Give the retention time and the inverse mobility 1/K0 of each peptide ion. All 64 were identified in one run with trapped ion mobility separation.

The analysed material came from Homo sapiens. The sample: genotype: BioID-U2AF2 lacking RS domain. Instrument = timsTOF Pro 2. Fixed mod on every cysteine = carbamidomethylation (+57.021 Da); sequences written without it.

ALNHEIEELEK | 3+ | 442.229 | 47.4 min | 0.784
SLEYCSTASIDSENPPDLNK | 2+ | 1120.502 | 61.0 min | 1.221
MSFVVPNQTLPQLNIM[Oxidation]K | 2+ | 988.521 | 84.9 min | 1.183
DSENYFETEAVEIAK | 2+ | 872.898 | 76.2 min | 1.115
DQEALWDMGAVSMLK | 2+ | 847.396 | 92.6 min | 1.064
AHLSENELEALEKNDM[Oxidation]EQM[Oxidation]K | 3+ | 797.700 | 50.5 min | 0.973
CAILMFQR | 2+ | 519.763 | 63.2 min | 0.879
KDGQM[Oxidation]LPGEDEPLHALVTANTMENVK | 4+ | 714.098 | 72.5 min | 0.985
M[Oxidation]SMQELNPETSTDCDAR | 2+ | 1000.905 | 43.9 min | 1.156
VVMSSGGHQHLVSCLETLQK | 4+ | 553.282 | 55.0 min | 0.878
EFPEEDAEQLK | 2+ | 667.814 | 54.3 min | 0.979
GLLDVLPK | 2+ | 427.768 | 75.6 min | 0.805
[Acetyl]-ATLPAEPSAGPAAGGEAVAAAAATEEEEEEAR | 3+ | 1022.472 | 85.0 min | 1.255
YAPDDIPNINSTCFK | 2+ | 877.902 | 68.7 min | 1.101
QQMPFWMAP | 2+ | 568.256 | 91.2 min | 0.885
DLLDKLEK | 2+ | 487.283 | 55.5 min | 0.880
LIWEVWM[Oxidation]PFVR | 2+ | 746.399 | 98.7 min | 1.019
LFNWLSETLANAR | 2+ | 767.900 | 91.5 min | 1.047
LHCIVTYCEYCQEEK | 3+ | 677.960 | 50.4 min | 0.897
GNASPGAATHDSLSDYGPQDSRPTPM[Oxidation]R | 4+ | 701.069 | 41.6 min | 0.939
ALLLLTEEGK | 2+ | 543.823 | 61.7 min | 0.898
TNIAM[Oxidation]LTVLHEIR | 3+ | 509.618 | 67.0 min | 0.841
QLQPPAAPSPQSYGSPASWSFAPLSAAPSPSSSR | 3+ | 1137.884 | 88.1 min | 1.094
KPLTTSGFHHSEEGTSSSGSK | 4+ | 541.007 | 13.9 min | 0.800
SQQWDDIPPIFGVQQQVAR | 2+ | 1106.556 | 88.7 min | 1.237
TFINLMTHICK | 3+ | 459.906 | 67.1 min | 0.793
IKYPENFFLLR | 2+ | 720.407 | 76.9 min | 1.038
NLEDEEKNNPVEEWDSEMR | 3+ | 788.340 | 68.7 min | 0.919
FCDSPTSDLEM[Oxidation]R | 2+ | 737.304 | 48.1 min | 1.026
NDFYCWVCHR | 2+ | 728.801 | 59.2 min | 1.015
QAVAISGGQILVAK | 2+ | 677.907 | 61.3 min | 1.017
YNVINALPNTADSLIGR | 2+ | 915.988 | 84.3 min | 1.132
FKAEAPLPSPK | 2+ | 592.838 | 44.1 min | 0.938
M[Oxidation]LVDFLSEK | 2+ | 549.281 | 57.7 min | 0.938
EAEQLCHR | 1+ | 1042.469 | 59.0 min | 1.252
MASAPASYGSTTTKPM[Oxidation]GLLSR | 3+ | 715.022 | 52.9 min | 0.925
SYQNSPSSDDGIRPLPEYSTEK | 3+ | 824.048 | 53.7 min | 0.946
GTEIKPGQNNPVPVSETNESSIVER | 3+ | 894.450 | 56.1 min | 1.005
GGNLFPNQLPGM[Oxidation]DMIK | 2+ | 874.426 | 77.8 min | 1.107
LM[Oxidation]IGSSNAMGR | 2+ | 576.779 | 42.6 min | 0.931
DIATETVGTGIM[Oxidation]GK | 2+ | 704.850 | 55.2 min | 0.998
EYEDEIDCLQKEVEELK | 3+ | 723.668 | 84.8 min | 0.942
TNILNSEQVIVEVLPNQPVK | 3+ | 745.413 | 88.7 min | 0.982
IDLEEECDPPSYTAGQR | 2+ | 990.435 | 57.3 min | 1.150
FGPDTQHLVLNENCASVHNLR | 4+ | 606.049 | 59.5 min | 0.931
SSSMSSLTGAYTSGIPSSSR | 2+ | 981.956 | 62.0 min | 1.162
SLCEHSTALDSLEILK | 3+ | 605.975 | 72.1 min | 0.912
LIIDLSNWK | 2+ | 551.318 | 83.0 min | 0.913
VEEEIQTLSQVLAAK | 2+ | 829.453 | 80.8 min | 1.090
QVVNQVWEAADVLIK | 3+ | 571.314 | 90.9 min | 0.869
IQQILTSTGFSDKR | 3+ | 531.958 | 53.3 min | 0.883
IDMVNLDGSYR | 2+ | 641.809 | 62.5 min | 0.952
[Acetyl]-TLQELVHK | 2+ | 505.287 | 59.5 min | 0.850
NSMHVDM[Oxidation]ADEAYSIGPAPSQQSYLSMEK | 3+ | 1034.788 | 67.7 min | 1.061
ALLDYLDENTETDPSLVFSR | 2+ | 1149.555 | 94.1 min | 1.275
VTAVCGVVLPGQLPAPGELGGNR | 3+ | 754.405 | 83.8 min | 0.911
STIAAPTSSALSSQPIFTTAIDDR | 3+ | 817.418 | 82.1 min | 0.971
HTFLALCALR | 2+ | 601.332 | 63.3 min | 0.961
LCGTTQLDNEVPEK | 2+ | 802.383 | 49.1 min | 1.057
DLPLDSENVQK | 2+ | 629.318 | 52.1 min | 0.955
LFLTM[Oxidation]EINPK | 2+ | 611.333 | 64.9 min | 0.978
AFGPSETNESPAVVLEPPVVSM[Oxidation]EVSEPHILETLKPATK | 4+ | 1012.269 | 89.2 min | 1.172
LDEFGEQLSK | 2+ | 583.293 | 52.9 min | 0.931
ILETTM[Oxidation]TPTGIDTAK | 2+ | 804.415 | 53.3 min | 1.046